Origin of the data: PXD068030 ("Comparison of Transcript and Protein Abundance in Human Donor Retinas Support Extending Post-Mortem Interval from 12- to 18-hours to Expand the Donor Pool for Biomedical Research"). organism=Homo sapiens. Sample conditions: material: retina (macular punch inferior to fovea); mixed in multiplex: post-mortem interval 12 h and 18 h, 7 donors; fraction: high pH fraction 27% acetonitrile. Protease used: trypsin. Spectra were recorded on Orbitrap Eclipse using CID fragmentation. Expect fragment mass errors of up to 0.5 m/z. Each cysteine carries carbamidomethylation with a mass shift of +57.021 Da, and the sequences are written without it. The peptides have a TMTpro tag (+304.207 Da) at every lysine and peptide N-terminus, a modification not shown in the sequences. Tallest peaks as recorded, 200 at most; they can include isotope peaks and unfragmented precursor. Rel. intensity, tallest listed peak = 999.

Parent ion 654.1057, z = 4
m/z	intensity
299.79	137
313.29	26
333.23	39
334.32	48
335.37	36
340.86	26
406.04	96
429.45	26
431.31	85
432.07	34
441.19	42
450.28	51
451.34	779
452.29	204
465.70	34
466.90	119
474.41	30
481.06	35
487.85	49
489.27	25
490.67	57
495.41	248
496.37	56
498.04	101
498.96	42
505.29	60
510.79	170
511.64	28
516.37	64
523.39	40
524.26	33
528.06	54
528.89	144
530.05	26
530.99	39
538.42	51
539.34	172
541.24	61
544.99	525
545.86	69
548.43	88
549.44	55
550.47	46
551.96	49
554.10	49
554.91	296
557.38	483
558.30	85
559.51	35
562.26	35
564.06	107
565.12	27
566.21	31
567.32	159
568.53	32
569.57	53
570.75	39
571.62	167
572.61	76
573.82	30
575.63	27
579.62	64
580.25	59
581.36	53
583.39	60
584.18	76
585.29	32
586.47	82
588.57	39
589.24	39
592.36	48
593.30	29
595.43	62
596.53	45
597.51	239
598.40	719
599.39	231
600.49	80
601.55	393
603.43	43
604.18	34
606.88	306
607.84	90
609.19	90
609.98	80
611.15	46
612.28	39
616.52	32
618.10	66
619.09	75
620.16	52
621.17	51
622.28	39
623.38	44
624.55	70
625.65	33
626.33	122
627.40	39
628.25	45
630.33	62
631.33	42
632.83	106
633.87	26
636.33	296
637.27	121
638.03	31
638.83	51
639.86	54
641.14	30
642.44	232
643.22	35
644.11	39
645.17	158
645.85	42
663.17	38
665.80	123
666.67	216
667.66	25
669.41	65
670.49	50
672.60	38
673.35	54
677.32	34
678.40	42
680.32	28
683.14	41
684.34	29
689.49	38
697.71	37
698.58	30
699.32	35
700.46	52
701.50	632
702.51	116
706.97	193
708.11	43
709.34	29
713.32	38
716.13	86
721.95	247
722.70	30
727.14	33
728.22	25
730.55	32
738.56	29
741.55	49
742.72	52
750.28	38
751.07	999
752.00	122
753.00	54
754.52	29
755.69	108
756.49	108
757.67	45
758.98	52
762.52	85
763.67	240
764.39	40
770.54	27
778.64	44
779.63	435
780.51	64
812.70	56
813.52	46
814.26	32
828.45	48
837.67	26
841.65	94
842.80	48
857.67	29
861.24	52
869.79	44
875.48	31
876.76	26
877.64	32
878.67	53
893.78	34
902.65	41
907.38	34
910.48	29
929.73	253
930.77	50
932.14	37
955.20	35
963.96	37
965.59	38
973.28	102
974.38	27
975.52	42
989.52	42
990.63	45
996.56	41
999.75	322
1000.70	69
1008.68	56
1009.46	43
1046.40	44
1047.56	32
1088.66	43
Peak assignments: 451.34 y1 +K, 598.40 y2 +F, 299.79 y2++, 669.41 y3 +A, 528.89 y7++, 557.38 y8++ +G, 606.88 y9++ +V, 642.44 y10++ +A, 706.97 y11++ +E, 763.67 y12++ +I, 841.65 y14++ +GV, 762.52 b5, 989.52 b8 +VAG, 544.99 b9++ +V, 601.55 b10++ +I, 665.80 b11++ +E, 701.50 b12++ +A, 751.07 b13++ +V, 779.63 b14++ +G, 929.73 b17++ +DNA, 973.28 b18++ +S, 999.75 b19-H2O++, 452.29 y1 isotope, 599.39 y2 isotope
Interpretation: TPGSDVAGVIEAVGDNASAFK
Confidence: confident
PTMs: only the fixed ones
Calculated monoisotopic mass: 2612.3943 Da
Bond coverage: 13 of 20
Specificity: one end was not made by the enzyme